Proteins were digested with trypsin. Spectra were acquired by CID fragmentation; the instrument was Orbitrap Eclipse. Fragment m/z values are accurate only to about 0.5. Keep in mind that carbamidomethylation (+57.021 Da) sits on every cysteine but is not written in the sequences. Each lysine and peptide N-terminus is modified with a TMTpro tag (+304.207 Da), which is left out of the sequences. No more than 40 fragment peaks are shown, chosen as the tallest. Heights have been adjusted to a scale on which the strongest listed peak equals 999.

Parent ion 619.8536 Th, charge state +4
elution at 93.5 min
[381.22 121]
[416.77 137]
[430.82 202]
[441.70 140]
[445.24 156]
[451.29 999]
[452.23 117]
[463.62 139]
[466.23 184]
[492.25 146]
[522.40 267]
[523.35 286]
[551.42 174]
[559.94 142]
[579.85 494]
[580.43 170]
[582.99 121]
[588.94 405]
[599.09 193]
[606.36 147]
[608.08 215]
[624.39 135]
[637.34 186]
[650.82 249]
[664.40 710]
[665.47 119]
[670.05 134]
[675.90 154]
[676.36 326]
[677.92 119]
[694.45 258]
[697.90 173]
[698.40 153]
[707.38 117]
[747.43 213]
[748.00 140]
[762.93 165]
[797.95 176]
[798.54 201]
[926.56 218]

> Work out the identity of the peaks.
451.29 = y1; 522.40 = y2; 637.34 = y3; 694.45 = y4; 492.25 = y7²⁺; 650.82 = y10²⁺; 707.38 = y11²⁺; 551.42 = b2; 664.40 = b3; 588.94 = b9²⁺; 624.39 = b10²⁺; 697.90 = b11²⁺; 747.43 = b12²⁺; 797.95 = b13²⁺; 676.36 = y4-H2O; 579.85 = b9-H2O²⁺; 523.35 = a2; 452.23 = y1 iso1; 665.47 = b3 iso1

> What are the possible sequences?
VFLPAGSSLAFVTTSGDAK (prob. 99%)

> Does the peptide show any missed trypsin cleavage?
No missed cleavages.

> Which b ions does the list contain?
b2, b3, b9, b10, b11, b12 and b13.